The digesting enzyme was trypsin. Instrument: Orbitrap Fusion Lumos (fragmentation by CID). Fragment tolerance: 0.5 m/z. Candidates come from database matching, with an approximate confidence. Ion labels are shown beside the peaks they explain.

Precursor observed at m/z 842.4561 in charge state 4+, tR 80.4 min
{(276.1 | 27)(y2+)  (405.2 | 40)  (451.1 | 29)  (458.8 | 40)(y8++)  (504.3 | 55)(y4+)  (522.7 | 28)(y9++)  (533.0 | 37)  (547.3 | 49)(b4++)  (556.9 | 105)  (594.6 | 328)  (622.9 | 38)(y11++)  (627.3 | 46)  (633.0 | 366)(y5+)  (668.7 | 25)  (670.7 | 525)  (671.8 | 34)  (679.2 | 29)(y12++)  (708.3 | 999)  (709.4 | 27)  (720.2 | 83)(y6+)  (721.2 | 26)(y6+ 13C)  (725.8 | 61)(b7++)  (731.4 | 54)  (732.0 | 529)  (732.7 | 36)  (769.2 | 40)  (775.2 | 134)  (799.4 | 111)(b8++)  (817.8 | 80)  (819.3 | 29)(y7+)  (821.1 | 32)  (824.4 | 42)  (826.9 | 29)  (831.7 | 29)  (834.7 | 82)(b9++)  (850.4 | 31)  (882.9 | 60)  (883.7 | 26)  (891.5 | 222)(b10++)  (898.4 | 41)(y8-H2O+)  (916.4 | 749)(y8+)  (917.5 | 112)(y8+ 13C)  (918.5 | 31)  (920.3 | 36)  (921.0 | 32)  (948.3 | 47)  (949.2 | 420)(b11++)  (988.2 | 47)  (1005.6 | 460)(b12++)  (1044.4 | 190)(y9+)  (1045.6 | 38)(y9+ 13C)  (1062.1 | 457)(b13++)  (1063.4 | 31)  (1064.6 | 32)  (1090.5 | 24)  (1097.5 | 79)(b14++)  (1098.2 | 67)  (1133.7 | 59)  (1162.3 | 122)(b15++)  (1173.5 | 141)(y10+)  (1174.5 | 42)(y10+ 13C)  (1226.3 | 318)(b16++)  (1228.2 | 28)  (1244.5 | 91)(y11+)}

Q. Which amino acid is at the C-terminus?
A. R = arginine.

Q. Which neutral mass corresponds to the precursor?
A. 3365.795 Da, found by subtracting 1.00728 from the m/z and multiplying the difference by 4.

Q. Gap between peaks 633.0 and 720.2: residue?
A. The peaks are 87.2 apart, matching serine (S) with residue mass 87.0.

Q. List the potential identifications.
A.
1. [TMTpro]-QK[TMTpro]EVNENFAIDLIAEQPVSEVETR (firm)

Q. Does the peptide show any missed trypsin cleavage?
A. The chain stayed uncut after K2, which makes 1.

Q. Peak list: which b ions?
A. b4, b7, b8, b9, b10, b11, b12, b13, b14, b15 and b16.

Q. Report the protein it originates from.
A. NADH dehydrogenase [ubiquinone] iron-sulfur protein 6, mitochondrial (NDUFS6, O75380), residues 60 to 83.

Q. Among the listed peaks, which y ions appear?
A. y2, y4, y5, y6, y7, y8, y9, y10, y11 and y12.